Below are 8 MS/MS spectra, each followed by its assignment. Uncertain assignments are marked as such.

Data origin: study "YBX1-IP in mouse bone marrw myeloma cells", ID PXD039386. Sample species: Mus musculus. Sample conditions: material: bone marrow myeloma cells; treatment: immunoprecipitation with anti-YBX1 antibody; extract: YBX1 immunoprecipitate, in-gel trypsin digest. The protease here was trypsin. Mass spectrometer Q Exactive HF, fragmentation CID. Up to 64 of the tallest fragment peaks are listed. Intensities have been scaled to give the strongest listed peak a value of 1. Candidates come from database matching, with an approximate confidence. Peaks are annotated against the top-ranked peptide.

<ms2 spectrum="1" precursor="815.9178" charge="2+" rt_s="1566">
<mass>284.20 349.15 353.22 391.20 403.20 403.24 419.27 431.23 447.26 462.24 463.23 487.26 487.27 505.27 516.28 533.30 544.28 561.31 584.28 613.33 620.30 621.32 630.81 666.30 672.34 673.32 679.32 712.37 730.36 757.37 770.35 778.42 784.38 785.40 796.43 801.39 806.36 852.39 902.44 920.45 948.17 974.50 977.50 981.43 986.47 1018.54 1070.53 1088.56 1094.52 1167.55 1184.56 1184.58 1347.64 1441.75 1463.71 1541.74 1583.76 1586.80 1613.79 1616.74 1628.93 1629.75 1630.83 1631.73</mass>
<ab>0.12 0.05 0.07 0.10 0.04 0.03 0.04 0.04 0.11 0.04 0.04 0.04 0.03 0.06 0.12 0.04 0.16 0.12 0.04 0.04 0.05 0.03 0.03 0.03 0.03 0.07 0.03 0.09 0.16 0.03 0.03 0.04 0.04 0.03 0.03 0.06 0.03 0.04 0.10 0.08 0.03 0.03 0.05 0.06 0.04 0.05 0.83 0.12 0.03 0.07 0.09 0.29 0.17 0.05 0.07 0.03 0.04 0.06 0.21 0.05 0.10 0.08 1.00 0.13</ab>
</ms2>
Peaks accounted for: -
Putative peptide: unidentified

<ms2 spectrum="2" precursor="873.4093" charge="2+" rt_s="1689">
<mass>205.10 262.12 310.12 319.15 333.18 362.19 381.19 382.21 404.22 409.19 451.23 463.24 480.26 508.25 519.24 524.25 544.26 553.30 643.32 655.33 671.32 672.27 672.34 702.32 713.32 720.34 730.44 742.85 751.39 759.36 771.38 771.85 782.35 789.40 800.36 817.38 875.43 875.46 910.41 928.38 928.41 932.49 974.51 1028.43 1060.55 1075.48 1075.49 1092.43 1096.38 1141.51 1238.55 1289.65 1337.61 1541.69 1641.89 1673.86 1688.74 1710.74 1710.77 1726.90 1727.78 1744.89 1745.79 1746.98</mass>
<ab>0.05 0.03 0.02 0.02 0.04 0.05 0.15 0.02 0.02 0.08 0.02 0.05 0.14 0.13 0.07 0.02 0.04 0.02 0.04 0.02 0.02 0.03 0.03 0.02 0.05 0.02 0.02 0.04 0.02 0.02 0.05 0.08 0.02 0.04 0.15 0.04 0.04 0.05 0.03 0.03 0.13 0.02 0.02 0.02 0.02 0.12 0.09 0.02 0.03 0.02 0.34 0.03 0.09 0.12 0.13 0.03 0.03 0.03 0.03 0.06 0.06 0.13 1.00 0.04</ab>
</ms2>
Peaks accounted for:
b2: 205.10
b3: 262.12
y3: 333.18
a4: 381.19
y4: 404.22
b4: 409.19
internal-FGFV: 451.23
a5: 480.26
b5: 508.25
y5: 519.24
a6: 643.32
b6: 671.32
y6: 713.32
y7-H2O: 782.35
y7: 800.36
y8-H2O: 910.41
y8: 928.41
y9: 1075.48
y10: 1238.55
y11: 1337.61
y13: 1541.69
precursor: 1745.79
Putative peptide: GFGFVYFQSH[Carbamidomethyl]DAADK
Probability: 75%
Lower-ranked matches: another sequence or form (confidence 25%)

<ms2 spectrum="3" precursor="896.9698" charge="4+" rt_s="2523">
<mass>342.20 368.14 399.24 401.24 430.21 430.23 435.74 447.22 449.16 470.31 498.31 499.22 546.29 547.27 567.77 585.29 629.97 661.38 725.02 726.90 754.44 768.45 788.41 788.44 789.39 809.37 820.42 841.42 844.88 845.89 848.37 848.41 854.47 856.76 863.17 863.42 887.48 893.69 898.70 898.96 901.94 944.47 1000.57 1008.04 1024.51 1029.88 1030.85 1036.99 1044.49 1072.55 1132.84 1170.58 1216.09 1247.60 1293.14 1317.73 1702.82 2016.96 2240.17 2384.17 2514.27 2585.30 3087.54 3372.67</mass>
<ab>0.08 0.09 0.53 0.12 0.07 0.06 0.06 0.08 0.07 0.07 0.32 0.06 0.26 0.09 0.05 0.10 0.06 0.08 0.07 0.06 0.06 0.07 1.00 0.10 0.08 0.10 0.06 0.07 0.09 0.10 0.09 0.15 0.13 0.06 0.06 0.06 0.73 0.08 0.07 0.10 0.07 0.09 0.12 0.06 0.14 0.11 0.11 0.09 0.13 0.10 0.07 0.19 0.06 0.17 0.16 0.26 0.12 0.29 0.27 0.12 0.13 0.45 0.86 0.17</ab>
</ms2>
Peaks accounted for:
internal-IVE: 342.20
b3: 399.24
y4: 447.22
a4: 470.31
b4: 498.31
y5: 546.29
y7: 788.41
y16-H2O^2+: 863.42
y8: 887.48
y9: 1000.57
b24^2+: 1293.14
y21: 2240.17
b23: 2514.27
b24: 2585.30
y29: 3087.54
y31: 3372.67
Putative peptide: LVWVPSSKN[Deamidated]GFEPASLKEEVGEEAIVELVENGK
Probability: 60%
Lower-ranked matches: another sequence or form (confidence 40%)

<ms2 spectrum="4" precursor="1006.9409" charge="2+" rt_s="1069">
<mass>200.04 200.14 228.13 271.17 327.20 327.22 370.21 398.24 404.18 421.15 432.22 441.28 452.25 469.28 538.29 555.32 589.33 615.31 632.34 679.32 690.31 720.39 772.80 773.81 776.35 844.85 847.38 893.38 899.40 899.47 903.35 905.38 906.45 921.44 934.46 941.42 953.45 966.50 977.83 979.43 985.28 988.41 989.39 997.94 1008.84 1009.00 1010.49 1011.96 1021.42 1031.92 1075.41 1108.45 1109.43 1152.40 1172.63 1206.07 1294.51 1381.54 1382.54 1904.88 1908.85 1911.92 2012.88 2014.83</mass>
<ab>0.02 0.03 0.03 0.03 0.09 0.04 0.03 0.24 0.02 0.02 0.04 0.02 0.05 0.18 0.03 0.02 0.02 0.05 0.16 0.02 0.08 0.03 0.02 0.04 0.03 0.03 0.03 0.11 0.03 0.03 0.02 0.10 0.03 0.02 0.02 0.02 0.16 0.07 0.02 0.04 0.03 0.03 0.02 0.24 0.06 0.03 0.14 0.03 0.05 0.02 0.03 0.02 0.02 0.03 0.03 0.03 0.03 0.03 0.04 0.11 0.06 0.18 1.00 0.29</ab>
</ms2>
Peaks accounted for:
a2: 200.14
b2: 228.13
b3: 327.20
b4: 398.24
y3: 432.22
a5: 441.28
b5: 469.28
b6: 632.34
y5: 690.31
y13^2+: 772.80
y16^2+: 893.38
precursor-H2O^2+: 997.94
y8: 1021.42
y9: 1108.45
y11: 1294.51
y12: 1381.54
y12 isotope: 1382.54
Putative peptide: [Carbamidomethyl]-GLVAAYSGESDSEEEQER
Probability: 75%
Lower-ranked matches: another sequence or form (confidence 25%)

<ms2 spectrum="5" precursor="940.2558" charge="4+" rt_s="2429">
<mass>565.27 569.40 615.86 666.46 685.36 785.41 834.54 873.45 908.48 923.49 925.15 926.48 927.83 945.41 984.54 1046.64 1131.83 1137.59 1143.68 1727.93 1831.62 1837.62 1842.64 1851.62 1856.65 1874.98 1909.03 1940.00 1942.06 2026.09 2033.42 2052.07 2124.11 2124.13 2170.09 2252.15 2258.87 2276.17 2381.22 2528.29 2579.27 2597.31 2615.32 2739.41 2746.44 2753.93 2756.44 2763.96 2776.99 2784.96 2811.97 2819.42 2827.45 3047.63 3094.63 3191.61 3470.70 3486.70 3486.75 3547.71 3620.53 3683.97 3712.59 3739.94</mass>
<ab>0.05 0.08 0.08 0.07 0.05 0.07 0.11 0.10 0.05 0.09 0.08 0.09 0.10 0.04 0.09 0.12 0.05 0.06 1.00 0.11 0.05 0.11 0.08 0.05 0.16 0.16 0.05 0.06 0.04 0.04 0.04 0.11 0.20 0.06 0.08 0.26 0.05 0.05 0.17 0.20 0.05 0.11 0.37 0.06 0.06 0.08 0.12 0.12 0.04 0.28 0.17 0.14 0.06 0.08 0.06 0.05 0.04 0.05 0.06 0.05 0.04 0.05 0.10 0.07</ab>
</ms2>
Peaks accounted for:
y5: 569.40
y12^2+: 615.86
y6: 666.46
y8: 834.54
y10: 1046.64
y11: 1143.68
b17: 1727.93
b19: 1940.00
b21: 2124.11
b23: 2381.22
b24: 2528.29
b25-H2O: 2597.31
b25: 2615.32
Putative peptide: PLPARPLDGSSESGHILPDLAEQFSPPDPAPPILVK
Probability: 90%

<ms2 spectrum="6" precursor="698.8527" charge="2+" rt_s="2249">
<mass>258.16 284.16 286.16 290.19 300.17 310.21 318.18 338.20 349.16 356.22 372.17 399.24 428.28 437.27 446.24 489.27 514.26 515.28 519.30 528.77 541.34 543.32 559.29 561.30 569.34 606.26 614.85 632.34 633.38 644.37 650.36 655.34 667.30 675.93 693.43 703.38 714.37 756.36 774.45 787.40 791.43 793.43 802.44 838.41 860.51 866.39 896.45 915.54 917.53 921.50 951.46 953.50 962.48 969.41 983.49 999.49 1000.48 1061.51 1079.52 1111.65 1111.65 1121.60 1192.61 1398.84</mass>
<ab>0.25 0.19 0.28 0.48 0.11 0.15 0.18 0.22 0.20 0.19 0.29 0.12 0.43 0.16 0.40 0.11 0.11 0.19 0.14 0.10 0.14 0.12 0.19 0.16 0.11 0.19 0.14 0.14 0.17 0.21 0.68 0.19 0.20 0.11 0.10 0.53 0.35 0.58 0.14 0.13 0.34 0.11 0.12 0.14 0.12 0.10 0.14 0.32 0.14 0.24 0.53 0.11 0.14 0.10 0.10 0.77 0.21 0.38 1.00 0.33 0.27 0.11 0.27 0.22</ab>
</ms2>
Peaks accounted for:
a2: 290.19
b2-H2O: 300.17
b2: 318.18
y4: 428.28
b3: 446.24
y5: 543.32
b4: 606.26
y6: 644.37
y7: 791.43
y8: 951.46
b7: 969.41
y9-H2O: 1061.51
y9: 1079.52
y10: 1192.61
Putative peptide: [Carbamidomethyl]-FLQC[Carbamidomethyl]FTDPLAK
Probability: 90%

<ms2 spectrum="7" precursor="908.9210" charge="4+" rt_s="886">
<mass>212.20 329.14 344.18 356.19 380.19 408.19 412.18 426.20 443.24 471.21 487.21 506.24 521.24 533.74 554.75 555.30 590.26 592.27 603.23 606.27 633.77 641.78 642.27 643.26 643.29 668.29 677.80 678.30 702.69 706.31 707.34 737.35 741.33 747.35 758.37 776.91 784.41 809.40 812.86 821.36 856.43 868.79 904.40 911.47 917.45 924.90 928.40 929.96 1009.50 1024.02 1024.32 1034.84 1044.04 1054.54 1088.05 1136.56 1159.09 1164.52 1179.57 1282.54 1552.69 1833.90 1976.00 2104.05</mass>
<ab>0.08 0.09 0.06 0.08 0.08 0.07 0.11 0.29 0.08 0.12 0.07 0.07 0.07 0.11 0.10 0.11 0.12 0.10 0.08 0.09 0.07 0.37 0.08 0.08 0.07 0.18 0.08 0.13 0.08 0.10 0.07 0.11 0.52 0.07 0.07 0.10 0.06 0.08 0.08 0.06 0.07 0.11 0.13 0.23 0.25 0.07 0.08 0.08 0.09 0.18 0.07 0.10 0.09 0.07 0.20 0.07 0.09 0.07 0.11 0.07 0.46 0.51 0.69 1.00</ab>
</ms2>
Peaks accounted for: -
Putative peptide: none found

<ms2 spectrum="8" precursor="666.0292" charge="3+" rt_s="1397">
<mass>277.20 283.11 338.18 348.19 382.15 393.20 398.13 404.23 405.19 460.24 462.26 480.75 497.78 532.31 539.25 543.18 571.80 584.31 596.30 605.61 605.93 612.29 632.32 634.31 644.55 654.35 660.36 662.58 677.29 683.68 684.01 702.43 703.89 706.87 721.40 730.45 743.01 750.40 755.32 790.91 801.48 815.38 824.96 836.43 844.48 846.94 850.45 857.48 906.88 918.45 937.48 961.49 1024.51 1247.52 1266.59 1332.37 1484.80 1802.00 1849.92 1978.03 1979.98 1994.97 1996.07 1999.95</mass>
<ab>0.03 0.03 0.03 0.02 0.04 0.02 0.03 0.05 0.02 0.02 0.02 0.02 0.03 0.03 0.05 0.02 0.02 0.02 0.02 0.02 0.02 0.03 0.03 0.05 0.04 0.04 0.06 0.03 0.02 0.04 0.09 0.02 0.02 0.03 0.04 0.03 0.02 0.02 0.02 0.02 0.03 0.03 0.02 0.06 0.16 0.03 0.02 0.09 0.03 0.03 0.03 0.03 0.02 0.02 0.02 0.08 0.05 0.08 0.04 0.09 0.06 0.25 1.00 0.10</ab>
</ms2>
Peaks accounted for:
b9-H2O^2+: 460.24
y4: 462.26
b5: 539.25
precursor-NH3^3+: 660.36
b8: 836.43
y8: 844.48
b9: 937.48
b10: 1024.51
y18: 1802.00
precursor: 1996.07
Putative peptide: [Carbamidomethyl]-HSISGPISTSKPLTALSDK
Probability: 25%
Lower-ranked matches: H[Carbamidomethyl]SISGPISTSKPLTALSDK (confidence 10%); another sequence or form (confidence 65%)
The doubt is over which residue is modified.